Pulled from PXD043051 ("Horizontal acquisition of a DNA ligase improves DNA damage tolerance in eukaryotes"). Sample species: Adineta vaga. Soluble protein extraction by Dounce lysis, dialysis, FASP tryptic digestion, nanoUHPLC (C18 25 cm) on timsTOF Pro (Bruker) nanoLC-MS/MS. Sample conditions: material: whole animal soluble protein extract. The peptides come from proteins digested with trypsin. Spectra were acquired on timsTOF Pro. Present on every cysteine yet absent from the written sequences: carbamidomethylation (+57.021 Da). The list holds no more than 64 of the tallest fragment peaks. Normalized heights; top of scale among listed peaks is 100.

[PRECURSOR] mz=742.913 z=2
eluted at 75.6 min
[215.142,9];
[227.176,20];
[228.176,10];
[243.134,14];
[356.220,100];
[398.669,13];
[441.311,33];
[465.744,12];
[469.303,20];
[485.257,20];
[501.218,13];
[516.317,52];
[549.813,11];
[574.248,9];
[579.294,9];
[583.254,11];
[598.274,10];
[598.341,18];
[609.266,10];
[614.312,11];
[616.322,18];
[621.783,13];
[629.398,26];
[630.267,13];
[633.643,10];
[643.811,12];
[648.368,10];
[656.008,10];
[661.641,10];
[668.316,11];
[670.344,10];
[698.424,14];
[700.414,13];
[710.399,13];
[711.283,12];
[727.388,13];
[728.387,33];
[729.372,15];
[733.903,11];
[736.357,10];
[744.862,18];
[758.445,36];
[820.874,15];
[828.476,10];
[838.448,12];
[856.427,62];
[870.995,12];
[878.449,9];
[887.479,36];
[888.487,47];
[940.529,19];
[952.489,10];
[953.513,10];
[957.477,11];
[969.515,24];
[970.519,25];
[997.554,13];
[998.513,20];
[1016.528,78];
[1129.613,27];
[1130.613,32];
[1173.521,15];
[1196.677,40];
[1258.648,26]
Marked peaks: 516.32 [y5], 629.40 [y6], 758.45 [y7], 887.48 [y8], 1016.53 [y9], 1129.61 [y10], 1258.65 [y11], 227.18 [b2], 356.22 [b3], 469.30 [b4], 598.34 [b5], 727.39 [b6], 856.43 [b7], 969.52 [b8], 1196.68 [b10], 648.37 [b11++], 998.51 [y9-H2O], 441.31 [a4], 733.90 [parent-H2O++], 243.13 [int LE], 485.26 [int LELE], 501.22 [int ELEE], 970.52 [b8 iso1], 1130.61 [y10 iso1]
Proposed peptide: ILELEEELKVVGN
Chance of being right: 0.99
Modifications: none; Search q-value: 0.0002; Neutral mass: 1483.811 Da; Residues whose order the peaks leave open: K9-V10, G12-N13